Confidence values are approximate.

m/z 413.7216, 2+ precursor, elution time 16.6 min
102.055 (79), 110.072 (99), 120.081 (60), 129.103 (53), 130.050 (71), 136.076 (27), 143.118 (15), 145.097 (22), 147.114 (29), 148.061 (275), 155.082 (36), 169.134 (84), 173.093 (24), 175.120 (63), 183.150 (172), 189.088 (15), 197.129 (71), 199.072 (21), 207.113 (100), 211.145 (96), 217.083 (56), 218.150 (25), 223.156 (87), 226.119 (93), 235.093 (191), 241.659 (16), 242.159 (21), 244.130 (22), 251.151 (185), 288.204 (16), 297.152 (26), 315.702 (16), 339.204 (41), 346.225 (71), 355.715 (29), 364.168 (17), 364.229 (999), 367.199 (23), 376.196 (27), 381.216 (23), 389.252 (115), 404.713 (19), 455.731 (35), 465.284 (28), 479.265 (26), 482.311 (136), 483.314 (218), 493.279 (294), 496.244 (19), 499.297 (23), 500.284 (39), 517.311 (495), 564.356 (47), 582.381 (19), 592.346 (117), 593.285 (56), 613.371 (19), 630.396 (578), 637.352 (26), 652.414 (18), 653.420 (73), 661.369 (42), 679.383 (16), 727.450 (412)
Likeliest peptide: HLIEVSE (0.99)
Elemental formula: C36H59N9O13
Calculated monoisotopic mass: 825.4232 Da
Error: +6.5 ppm
Backbone bonds with an ion: 4 of 6
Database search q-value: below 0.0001
Source protein: Large ribosomal subunit protein uL30 (rpmD, Q72CG2)
Protein's organism: Nitratidesulfovibrio vulgaris
Precursor neutral mass: 825.429 Da
Fragment assignments:
b4	493.279
y1	148.061
y2	235.093
b2	251.151
b5	592.346
immonium H	110.072
a2	223.156
immonium E	102.055
y1-H2O	130.050
b3-H2O	346.225
y2-H2O	217.083
a5	564.356
b6-H2O	661.369
a4	465.284
parent-H2O²⁺	404.713
b6	679.383
Another precursor seems to contribute: VPLQTLR, 2+, precursor 413.76. Ions: y1 175.120, b2 197.129, y2 288.204, y3 389.252, y4 517.311, y5 630.396, y6 727.450

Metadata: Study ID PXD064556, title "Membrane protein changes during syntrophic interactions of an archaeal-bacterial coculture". Organisms in this study: Nitratidesulfovibrio vulgaris str. Hildenborough and Methanococcus maripaludis S2. Conditions of this sample: material: whole cells; medium: CCMA medium, anaerobic, 37 °C; time: stationary phase. Enzyme used for proteolysis: trypsin. Instrument used: Orbitrap Exploris 480. Fragmentation used: HCD.